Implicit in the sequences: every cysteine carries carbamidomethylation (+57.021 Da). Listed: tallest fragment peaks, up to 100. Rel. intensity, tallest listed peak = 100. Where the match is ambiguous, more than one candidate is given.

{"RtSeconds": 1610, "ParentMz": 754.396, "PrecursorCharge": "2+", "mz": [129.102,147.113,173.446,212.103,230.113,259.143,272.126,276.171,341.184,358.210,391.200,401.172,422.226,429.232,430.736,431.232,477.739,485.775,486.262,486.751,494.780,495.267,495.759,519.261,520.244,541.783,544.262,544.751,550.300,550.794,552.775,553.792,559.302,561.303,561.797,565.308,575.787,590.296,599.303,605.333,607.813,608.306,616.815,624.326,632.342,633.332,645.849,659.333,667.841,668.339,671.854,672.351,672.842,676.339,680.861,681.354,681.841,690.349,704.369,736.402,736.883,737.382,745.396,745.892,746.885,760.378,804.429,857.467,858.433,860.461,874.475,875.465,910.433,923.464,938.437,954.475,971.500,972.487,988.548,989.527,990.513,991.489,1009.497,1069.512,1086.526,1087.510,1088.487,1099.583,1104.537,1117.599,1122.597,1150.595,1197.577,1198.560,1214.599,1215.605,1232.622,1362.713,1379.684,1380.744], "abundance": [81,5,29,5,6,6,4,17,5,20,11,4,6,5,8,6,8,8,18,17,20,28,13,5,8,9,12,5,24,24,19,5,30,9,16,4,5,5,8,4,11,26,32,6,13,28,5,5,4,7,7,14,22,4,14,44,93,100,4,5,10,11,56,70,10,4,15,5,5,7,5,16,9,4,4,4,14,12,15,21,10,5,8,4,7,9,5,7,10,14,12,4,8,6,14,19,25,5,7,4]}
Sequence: not identified

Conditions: The sample derives from Fusobacterium nucleatum subsp. nucleatum ATCC 23726. Conditions of this sample: strain: ATCC 23726. Cleavage enzyme: trypsin. For these measurements the instrument was Orbitrap Fusion and fragmentation was done by HCD.